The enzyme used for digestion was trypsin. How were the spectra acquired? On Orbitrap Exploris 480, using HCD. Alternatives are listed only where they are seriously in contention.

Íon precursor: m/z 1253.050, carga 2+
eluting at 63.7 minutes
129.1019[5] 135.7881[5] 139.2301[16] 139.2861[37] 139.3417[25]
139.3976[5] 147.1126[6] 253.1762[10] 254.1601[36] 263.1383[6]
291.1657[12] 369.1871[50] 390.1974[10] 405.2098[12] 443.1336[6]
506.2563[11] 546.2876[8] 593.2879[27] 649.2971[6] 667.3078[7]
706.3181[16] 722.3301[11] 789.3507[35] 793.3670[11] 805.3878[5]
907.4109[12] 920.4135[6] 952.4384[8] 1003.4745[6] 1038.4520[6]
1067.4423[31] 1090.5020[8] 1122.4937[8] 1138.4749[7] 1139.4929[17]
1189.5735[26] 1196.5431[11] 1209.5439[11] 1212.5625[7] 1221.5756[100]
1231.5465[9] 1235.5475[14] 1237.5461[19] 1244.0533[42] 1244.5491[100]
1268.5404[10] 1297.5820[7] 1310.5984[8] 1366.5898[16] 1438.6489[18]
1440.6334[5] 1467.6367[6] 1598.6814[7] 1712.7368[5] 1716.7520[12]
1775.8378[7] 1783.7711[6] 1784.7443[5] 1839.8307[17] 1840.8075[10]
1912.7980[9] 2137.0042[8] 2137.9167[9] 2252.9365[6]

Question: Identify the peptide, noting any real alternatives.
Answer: RPDGTFDYDAVETMNAESTNGSK
Reliability: 0.99

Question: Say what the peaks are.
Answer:
| m/z | ion |
|---|---|
| 129.1019 | y1-H2O |
| 147.1126 | y1 |
| 254.1601 | b2 |
| 291.1657 | y3 |
| 369.1871 | b3 |
| 405.2098 | y4 |
| 506.2563 | y5 |
| 593.2879 | y6 |
| 722.3301 | y7 |
| 789.3507 | b7 |
| 793.3670 | y8 |
| 907.4109 | y9 |
| 1038.4520 | y10 |
| 1067.4423 | b9 |
| 1138.4749 | b10 |
| 1139.4929 | y11 |
| 1209.5439 | a11 |
| 1237.5461 | b11 |
| 1268.5404 | y12 |
| 1366.5898 | b12 |
| 1438.6489 | y14 |
| 1467.6367 | b13 |
| 1598.6814 | b14 |
| 1783.7711 | b16 |
| 1912.7980 | b17 |

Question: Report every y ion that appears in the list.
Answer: y1, y3, y4, y5, y6, y7, y8, y9, y10, y11, y12 and y14.

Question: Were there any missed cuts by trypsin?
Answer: Count: 0.

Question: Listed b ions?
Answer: b2, b3, b7, b9, b10, b11, b12, b13, b14, b16 and b17.

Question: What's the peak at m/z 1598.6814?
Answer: The ion observed at m/z 1598.6814 is b14. It represents the first 14 residues (RPDGTFDYDAVETM), charge 1+.